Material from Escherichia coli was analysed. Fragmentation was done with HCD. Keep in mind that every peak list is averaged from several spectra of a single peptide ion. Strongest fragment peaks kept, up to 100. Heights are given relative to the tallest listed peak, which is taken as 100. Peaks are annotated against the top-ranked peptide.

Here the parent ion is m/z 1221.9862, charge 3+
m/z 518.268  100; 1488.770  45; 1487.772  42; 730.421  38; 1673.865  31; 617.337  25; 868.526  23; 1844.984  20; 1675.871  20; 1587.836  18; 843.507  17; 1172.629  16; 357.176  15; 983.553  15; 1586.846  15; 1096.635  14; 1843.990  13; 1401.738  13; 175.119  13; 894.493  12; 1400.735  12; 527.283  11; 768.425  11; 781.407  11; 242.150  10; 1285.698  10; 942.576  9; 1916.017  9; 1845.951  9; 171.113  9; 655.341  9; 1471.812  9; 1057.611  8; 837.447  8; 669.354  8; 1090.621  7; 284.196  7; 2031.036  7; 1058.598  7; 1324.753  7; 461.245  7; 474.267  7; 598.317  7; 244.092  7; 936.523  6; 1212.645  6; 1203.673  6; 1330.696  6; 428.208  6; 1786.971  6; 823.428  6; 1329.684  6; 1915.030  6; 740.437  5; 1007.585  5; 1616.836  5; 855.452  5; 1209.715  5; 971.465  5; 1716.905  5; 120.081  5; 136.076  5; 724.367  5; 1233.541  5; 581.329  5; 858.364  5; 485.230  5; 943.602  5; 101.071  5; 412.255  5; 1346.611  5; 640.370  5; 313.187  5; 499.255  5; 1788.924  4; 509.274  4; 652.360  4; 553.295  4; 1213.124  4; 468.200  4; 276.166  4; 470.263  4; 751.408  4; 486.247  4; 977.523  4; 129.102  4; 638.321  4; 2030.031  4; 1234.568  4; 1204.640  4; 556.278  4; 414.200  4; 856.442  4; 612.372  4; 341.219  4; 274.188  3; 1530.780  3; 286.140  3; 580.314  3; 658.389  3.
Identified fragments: y1 +R = 175.12, y2 +V = 274.19, y4 +AE = 474.27, y6 +AI = 658.39, y8 +PI = 868.53, y9 +D = 983.55, y10 +I = 1096.64, y11 +I = 1209.72, y12 +D = 1324.75, y13 +F = 1471.81, y17 = 1916.02, b6 = 581.33, b7 +A = 652.36, b8 +E = 781.41, b9 +I = 894.49, b10 +L = 1007.59, y6-H2O = 640.37, y22-H2O^2 = 1213.12, b11-H2O = 1090.62, immonium F = 120.08
Peptide call: IDPALAAEILTLPSVN(+0.98)EMAELFDIIDPIAIAEVR
Certainty: probable
Modifications: deamidation on N16
Theoretical neutral mass: 3662.9369 Da
Cleavages seen: 16 of 33
Taxon: Escherichia coli
Stretches of unproven order: I1-A6, T11-E17, M18-L21, P27-I28, A29-I30, A31-E32